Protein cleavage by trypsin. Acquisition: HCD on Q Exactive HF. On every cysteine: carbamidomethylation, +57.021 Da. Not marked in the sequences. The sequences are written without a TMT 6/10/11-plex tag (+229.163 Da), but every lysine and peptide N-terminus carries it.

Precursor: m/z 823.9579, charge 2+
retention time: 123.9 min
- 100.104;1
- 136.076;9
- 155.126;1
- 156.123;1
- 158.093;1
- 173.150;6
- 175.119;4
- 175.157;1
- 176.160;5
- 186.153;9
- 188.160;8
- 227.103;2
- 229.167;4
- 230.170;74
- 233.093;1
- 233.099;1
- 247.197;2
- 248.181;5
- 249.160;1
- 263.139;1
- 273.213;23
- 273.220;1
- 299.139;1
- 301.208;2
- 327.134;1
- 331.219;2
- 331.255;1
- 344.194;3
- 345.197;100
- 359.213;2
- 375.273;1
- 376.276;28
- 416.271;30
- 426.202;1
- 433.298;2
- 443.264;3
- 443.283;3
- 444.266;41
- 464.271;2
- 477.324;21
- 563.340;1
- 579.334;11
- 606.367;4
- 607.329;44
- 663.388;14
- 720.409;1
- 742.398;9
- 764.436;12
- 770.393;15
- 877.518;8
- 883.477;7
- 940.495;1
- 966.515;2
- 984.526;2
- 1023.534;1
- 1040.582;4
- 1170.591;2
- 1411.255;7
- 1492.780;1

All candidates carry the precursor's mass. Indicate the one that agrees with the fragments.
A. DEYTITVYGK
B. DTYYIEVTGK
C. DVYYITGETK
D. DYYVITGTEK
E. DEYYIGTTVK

Answer: C

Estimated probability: 0.99
Fragment annotation: 376.276 y1, 477.324 y2, 606.367 y3, 663.388 y4, 764.436 y5, 877.518 y6, 1040.582 y7, 345.197 b1, 444.266 b2, 607.329 b3, 770.393 b4, 883.477 b5, 984.526 b6, 1170.591 b8, 966.515 b6-H2O, 1023.534 b7-H2O, 416.271 a2, 579.334 a3, 742.398 a4, 263.139 internal VY, 299.139 internal YY-CO, 327.134 internal YY, 426.202 internal VYY, 136.076 imm. Y, 230.170 whole tag